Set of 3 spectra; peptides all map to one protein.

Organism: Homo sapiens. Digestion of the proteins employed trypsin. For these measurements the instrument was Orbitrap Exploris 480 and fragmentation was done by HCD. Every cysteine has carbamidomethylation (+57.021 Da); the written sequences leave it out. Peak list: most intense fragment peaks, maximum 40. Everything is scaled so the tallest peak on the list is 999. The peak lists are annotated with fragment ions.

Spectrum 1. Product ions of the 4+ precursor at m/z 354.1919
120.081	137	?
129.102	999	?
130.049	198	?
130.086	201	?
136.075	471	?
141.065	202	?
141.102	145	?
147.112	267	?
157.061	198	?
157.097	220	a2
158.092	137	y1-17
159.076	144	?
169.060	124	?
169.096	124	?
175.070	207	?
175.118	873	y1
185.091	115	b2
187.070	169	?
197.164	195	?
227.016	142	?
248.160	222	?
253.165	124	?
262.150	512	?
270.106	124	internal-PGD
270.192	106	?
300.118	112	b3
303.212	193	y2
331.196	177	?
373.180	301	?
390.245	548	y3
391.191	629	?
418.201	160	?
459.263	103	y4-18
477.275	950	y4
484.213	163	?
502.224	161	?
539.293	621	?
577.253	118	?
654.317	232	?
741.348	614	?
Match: PSDLRPGDVSSKR
Estimated confidence: 99%
Other contenders: none found

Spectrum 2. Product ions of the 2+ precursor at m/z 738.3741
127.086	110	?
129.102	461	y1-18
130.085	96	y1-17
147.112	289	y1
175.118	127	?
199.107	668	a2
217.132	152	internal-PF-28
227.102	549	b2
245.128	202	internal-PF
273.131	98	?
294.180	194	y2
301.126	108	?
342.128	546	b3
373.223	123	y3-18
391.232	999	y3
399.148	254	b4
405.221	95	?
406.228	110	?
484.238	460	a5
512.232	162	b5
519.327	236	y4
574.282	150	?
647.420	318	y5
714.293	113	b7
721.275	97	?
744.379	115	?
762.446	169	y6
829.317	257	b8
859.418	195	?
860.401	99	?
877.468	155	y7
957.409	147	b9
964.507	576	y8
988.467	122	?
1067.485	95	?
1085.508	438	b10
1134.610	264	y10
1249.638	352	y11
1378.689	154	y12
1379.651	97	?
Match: PEDGLSDDKKPFK
Estimated confidence: 99%
Other contenders: none found

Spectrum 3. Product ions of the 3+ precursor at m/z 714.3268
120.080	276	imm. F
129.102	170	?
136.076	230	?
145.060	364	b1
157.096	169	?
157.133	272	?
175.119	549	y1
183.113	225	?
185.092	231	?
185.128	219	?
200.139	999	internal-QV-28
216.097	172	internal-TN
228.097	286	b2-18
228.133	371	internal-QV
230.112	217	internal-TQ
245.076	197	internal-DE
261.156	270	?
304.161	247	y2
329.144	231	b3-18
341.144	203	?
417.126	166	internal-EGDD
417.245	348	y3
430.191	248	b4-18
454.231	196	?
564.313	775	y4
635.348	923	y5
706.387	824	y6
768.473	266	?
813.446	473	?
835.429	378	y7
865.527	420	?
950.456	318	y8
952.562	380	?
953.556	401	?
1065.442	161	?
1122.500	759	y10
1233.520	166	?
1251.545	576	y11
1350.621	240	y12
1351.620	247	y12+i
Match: (carb)-TTTTNTQVEGDDEAAFLER
Estimated confidence: 90%
Other contenders: none found

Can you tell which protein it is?
Caldesmon (CALD1, Q05682).

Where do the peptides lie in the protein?
TTTTNTQVEGDDEAAFLER (81-99), PEDGLSDDKKPFK (623-635), PSDLRPGDVSSKR (764-776).

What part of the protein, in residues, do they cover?
Of 793 residues, they cover 45 (6%).